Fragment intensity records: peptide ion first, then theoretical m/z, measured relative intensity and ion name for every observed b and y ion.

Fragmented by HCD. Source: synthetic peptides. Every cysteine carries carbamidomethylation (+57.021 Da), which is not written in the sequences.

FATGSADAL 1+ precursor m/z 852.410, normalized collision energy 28
132.102 2 y1
203.139 12 y2
219.113 39 b2
318.166 12 y3
320.160 31 b3
377.182 21 b4
389.203 10 y4
464.214 46 b5
476.235 14 y5
533.257 25 y6
535.251 39 b6
634.304 81 y7
650.278 100 b7
705.341 9 y8
721.315 68 b8

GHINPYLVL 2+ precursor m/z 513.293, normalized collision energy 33
132.102 49 y1
195.088 19 b2
231.170 48 y2
260.137 5 b5(2+)
308.172 20 b3
341.669 10 b6(2+)
422.215 66 b4
519.267 38 b5
682.331 85 b6
795.415 100 b7
894.483 15 b8

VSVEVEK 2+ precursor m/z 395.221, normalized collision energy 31
147.113 14 y1
187.108 25 b2
276.155 22 y2
375.224 24 y3
415.219 8 b4
504.266 23 y4
603.335 43 y5
690.367 100 y6

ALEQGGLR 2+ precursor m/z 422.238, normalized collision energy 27
175.119 17 y1
185.128 39 b2
314.171 5 b3
330.177 5 y6(2+)
386.719 6 y7(2+)
402.246 37 y4
530.305 42 y5
659.347 100 y6

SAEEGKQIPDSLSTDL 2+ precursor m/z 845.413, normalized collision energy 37
132.102 13 y1
159.076 45 b2
247.129 65 y2
288.119 31 b3
348.177 12 y3
417.162 17 b4
435.209 7 y4
474.183 16 b5
571.770 4 b11(2+)
602.278 26 b6
635.325 1 y6
730.337 91 b7
766.378 1 y14(2+)
843.421 100 b8
847.404 28 y8
940.473 1 b9
960.488 3 y9
1055.500 8 b10
1142.532 20 b11
1255.616 4 b12
1342.649 1 b13

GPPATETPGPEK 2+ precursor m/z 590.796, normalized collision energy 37
147.113 3 y1
155.081 49 b2
252.134 14 b3
276.155 1 y2
323.171 5 b4
373.208 14 y3
379.190 1 y7(2+)
424.219 2 b5
430.230 12 y4
513.759 3 y10(2+)
527.282 100 y5
553.262 2 b6
562.285 7 y11(2+)
628.330 18 y6
654.309 3 b7
751.362 1 b8
757.373 6 y7
858.420 16 y8
929.457 15 y9
1026.510 74 y10

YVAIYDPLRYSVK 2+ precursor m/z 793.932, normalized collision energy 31
147.113 15 y1
246.181 7 y2
263.139 62 b2
333.213 3 y3
334.176 89 b3
431.761 8 y7(2+)
447.260 12 b4
489.274 2 y8(2+)
496.277 4 y4
570.806 7 y9(2+)
610.324 3 b5
627.348 12 y10(2+)
652.378 3 y5
662.867 41 y11(2+)
671.346 1 b11(2+)
712.401 9 y12(2+)
725.350 5 b6
862.515 100 y7
977.541 27 y8
1091.588 3 b9
1140.605 55 y9
1253.689 18 y10
1324.726 40 y11
1341.684 5 b11
1423.794 1 y12
1440.752 8 b12